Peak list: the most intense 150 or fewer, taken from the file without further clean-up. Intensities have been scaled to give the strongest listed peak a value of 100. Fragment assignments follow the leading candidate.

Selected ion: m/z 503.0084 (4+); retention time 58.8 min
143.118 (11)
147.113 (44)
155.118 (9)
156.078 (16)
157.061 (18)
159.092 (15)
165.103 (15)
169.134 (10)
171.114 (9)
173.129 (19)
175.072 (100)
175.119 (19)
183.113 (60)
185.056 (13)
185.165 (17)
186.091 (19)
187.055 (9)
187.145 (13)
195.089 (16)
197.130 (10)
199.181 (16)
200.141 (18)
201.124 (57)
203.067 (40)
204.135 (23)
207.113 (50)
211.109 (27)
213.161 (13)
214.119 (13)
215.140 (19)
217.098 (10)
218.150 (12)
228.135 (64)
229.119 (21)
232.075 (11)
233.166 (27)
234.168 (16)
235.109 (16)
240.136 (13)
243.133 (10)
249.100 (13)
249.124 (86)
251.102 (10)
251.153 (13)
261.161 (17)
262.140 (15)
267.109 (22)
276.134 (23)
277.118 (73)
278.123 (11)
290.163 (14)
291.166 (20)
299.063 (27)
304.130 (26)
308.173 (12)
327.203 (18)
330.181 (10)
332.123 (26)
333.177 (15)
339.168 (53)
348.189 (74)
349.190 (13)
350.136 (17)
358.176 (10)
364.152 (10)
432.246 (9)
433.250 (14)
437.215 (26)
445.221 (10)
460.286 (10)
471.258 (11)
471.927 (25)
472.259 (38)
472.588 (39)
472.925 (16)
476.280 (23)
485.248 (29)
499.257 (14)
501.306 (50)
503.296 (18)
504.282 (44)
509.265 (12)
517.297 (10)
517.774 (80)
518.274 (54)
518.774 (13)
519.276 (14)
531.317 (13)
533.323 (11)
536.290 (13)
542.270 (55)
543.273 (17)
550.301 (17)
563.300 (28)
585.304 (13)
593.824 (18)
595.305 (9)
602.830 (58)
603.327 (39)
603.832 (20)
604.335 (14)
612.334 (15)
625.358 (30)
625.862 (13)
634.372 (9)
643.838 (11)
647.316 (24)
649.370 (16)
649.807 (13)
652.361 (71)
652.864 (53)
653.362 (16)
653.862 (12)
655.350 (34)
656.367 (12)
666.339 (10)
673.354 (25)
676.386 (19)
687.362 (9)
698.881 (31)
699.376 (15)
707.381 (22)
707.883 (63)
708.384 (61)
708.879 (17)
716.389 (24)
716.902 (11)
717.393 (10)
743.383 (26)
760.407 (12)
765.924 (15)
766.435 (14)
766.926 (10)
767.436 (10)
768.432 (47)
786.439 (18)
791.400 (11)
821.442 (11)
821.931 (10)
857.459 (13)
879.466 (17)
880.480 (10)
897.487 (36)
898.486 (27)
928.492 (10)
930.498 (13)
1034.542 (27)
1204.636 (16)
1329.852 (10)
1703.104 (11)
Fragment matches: 147.113 y1 | 204.135 y2 | 291.166 y3 | 348.189 y4 | 485.248 y5 | 542.270 y6 | 655.350 y7 | 768.432 y8 | 897.487 y9 | 1034.542 y10 | 517.774 y10++ | 1204.636 y12 | 602.830 y12++ | 652.361 y13++ | 716.389 y14++ | 765.924 y15++ | 203.067 b2 | 350.136 b3 | 330.181 y4-H2O | 879.466 y9-H2O | 509.265 y10-NH3++ | 593.824 y12-H2O++ | 707.381 y14-H2O++ | 707.883 y14-NH3++ | 821.442 y16-H2O++ | 821.931 y16-NH3++ | 185.056 b2-H2O | 332.123 b3-H2O | 175.072 a2 | 308.173 internal GLH | 327.203 internal VQV | 364.152 internal SFE | 437.215 internal GLHE | 349.190 y4 iso1 | 518.274 y10++ iso1 | 518.774 y10++ iso2 | 519.276 y10++ iso3 | 543.273 y6 iso1 | 603.327 y12++ iso1 | 603.832 y12++ iso2 | 604.335 y12++ iso3 | 652.864 y13++ iso1 | 653.362 y13++ iso2 | 653.862 y13++ iso3 | 708.384 y14-NH3++ iso1 | 708.879 y14-NH3++ iso2 | 898.486 y9 iso1
Match: DSFEVQVGLHELLGHGSGK (confidence 99%)
Mods: none | Chemical formula: C88H137N25O29 | Calculated monoisotopic mass: 2008.0014 Da | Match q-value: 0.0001

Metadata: Digestion of the proteins employed trypsin. Fragmentation by HCD.